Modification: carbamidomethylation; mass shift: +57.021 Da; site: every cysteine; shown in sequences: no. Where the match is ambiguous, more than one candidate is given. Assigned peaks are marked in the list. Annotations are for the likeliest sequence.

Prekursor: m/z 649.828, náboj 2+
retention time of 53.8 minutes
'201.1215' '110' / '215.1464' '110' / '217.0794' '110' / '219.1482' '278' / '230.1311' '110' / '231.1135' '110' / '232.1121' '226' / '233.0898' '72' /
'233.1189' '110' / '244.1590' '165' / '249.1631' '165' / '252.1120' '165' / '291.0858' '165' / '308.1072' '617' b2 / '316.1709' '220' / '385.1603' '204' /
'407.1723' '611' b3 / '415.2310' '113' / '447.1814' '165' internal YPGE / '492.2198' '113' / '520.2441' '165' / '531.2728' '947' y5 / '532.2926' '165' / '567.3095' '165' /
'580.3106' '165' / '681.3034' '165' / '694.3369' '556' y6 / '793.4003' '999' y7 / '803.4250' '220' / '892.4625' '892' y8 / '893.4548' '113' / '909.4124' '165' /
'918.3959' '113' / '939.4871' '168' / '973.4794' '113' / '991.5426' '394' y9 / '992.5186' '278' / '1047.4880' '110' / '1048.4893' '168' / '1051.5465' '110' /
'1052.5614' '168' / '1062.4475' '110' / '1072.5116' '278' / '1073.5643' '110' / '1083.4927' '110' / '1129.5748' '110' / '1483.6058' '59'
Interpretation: FCVVVYPGETK
Assignment confidence: 99%
Other contenders: none
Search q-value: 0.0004
Measured neutral mass: 1297.641 Da
Order not shown by the fragments: F1-C2, P7-K11

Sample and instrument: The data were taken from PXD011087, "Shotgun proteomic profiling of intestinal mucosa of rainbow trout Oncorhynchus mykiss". Taxonomy: Oncorhynchus mykiss. For digestion, trypsin was used. Mass spectrometer: TripleTOF 5600.